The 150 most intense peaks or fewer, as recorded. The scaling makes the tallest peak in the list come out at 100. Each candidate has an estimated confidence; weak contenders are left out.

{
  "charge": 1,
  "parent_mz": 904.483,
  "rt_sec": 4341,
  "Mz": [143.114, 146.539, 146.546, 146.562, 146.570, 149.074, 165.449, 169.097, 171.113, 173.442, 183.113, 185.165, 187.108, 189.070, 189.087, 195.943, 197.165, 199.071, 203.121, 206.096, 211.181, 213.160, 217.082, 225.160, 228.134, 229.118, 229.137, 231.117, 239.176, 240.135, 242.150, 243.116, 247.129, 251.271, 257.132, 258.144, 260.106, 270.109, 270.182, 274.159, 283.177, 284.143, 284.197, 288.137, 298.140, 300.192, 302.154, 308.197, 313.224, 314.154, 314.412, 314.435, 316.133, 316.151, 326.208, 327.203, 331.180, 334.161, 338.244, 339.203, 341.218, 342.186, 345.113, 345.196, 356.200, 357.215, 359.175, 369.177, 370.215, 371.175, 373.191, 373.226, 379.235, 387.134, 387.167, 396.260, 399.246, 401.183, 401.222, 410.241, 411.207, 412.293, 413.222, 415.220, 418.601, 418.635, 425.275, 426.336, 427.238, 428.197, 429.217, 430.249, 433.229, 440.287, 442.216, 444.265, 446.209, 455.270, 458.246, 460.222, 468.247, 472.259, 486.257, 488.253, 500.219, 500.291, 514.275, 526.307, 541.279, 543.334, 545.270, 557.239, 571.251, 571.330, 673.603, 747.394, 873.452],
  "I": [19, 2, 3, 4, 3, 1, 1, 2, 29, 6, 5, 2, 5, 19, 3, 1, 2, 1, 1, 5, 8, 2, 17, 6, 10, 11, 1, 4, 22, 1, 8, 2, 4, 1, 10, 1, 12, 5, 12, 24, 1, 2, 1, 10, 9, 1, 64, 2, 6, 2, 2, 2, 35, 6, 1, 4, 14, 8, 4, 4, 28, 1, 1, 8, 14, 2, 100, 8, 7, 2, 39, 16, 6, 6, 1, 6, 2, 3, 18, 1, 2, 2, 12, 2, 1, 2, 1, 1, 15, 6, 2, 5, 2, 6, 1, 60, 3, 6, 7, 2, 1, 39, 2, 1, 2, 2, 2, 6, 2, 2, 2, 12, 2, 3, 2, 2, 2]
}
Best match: AVMGIVSEV
Estimated confidence: 0.99
Modified residues: none
Monoisotopic mass: 903.4736 Da
Matched intensity: 43%
Backbone bonds with an ion: 6 of 8
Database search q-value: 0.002
Order taken from the database: A1-V2, E8-V9
Marked peaks: 359.175: b4, 302.154: b3, 444.265: a5, 472.259: b5, 171.113: b2, 274.159: a3, 401.222: VMGI internal, 331.180: a4, 270.182: GIV internal, 229.118: y2-18, 288.137: VMG internal, 334.161: y3, 316.151: y3-18, 247.129: y2, 571.330: b6, 357.215: GIVS internal, 543.334: a6, 415.220: y4-18, 433.229: y4, 300.192: IVS internal

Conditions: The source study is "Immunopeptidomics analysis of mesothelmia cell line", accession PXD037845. organism=Homo sapiens. There was no protease digestion in this experiment. Note that the instrument was Orbitrap Fusion.